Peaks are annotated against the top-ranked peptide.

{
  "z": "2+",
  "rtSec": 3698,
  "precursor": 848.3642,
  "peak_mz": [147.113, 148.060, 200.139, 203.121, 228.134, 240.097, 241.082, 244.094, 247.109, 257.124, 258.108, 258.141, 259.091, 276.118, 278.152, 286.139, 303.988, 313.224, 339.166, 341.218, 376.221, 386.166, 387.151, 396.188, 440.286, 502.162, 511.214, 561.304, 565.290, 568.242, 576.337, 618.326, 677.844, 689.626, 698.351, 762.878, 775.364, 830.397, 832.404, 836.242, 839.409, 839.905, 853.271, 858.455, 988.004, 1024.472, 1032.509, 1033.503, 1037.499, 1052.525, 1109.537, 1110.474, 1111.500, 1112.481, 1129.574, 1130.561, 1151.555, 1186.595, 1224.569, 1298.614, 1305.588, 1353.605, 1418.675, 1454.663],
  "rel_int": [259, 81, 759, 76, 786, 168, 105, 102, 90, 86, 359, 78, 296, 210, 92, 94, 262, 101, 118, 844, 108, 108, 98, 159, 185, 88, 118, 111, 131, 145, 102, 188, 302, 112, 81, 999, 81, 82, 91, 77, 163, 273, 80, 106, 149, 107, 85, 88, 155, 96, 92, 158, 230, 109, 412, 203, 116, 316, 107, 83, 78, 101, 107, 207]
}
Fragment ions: 148.060: y(1), 276.118: y(2), 228.134: b(2), 341.218: b(3), 440.286: b(4), 258.108: y(2)-18, 259.091: y(2)-17, 386.166: y(3)-18, 387.151: y(3)-17, 200.139: a(2), 313.224: a(3)
Ranking:
  NILVSDM[Oxidation]EMNEQQE (low)
  NILVSDMEM[Oxidation]NEQQE (very low)
Protein: C-type mannose receptor 2 (MRC2, A0A3Q1M5H7); Protein's organism: Bos taurus; Measured neutral mass: 1694.714 Da

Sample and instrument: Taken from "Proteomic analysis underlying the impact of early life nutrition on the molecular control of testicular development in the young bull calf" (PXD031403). The sample derives from Bos taurus. Conditions of this sample: material: testes parenchyma. Protein digestion was performed with trypsin. Measured on Q Exactive (HCD).